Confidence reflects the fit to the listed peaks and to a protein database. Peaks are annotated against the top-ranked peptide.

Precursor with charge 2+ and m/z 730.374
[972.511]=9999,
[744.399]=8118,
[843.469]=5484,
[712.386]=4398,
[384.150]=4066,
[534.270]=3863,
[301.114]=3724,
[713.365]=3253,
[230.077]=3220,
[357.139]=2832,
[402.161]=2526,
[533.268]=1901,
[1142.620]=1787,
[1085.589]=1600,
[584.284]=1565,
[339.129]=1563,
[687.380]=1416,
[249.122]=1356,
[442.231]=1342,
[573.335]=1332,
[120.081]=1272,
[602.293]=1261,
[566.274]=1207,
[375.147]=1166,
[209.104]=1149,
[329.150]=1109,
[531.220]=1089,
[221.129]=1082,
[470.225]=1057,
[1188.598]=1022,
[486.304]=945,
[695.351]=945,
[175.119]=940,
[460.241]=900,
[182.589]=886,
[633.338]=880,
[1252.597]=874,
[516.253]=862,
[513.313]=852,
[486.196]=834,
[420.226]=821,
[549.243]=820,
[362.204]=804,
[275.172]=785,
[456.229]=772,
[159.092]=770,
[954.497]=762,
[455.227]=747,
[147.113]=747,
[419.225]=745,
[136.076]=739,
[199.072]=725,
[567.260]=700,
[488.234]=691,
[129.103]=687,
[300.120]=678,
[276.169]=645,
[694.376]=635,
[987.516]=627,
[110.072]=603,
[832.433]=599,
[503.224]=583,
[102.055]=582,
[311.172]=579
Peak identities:
* 175.119 = y1 +R
* 276.169 = y2 +T
* 486.304 = y4 +PI
* 573.335 = y5 +S
* 687.380 = y6 +N
* 744.399 = y7 +G
* 843.469 = y8 +V
* 972.511 = y9 +E
* 1085.589 = y10 +I
* 1142.620 = y11 +G
* 375.147 = b4
* 488.234 = b5 +I
* 954.497 = y9-H2O
* 199.072 = b2-H2O
* 300.120 = b3-H2O
* 357.139 = b4-H2O
* 470.225 = b5-H2O
* 102.055 = a1
* 460.241 = a5
First choice: ESTGIEVGNSPITR (confidence 99%)
Modified residues: none
Chemical formula: C60H102N18O24
Bond coverage: 10 of 13
Precursor neutral mass: 1458.733 Da

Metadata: Digestion: trypsin. The experiment used HCD for fragmentation.